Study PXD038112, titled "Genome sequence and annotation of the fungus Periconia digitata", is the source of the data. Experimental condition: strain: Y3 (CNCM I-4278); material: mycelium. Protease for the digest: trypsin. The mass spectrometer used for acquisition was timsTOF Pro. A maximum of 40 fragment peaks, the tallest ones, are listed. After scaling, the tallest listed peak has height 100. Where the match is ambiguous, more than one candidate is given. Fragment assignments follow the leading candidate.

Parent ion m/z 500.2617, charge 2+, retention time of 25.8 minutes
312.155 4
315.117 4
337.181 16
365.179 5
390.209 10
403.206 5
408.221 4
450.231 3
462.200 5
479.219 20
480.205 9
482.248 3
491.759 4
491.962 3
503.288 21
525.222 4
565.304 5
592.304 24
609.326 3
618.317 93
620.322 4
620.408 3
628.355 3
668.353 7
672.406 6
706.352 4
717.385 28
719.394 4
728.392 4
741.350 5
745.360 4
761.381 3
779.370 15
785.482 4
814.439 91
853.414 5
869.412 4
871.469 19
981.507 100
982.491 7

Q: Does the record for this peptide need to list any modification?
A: Modifications to report: none.

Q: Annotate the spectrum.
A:
ion	m/z
b4-NH3	365.179
y3	390.209
b5-H2O	479.219
b5-NH3	480.205
y4	503.288
b6-H2O	592.304
y5	618.317
y6	717.385
b7-NH3	779.370
y7	814.439
b8	853.414
y8	871.469

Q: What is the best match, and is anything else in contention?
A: QGPVDIWGK
Estimated confidence: firm
Lower-ranked matches: nothing close

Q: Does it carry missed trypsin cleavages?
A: No missed sites.

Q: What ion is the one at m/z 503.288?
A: m/z 503.288 represents y4, namely the last 4 residues (IWGK), charge 1+.